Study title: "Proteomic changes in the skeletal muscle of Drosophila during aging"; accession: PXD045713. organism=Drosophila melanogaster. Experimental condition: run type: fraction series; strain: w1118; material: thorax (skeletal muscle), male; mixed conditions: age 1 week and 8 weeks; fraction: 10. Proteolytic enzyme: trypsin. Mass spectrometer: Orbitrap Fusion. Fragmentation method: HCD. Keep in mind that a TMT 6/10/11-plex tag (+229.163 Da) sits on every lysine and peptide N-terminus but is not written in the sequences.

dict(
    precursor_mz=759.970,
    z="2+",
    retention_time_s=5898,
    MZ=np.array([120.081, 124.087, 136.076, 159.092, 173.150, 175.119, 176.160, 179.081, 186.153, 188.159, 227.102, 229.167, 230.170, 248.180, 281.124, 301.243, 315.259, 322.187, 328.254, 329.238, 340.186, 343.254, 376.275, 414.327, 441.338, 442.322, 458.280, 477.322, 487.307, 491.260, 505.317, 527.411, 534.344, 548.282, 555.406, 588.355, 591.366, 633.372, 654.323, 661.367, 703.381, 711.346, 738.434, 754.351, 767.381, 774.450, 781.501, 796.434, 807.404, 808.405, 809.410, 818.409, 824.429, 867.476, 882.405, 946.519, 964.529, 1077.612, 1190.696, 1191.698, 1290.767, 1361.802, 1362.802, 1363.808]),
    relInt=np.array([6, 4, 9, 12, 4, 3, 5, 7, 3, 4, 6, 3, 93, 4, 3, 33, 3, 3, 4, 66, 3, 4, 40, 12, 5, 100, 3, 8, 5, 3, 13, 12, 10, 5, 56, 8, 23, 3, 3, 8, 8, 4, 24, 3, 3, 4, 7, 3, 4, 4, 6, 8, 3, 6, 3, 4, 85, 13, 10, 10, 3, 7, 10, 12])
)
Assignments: 376.275 = y1 | 477.322 = y2 | 534.344 = y3 | 591.366 = y4 | 738.434 = y5 | 867.476 = y6 | 964.529 = y7 | 1077.612 = y8 | 1190.696 = y9 | 329.238 = b1 | 442.322 = b2 | 555.406 = b3 | 781.501 = b5 | 946.519 = y7-H2O | 301.243 = a1 | 414.327 = a2 | 527.411 = a3 | 227.102 = int. PE | 340.186 = int. LPE | 120.081 = immonium F | 230.170 = intact tag | 1191.698 = y9 isotope
Possible peptides: {"VLLPEFGGTK": "very strong"}
Mods: only the fixed ones; Formula: C66[13C]8H121N13[15N]2O18; Theoretical neutral mass: 1517.9223 Da; Explained intensity: 75%; Bonds covered: 9 of 9; From protein: 10 kDa heat shock protein, mitochondrial (Dmel\CG11267, Q9VU35); Neutral mass: 1517.925 Da; Order taken from the database: none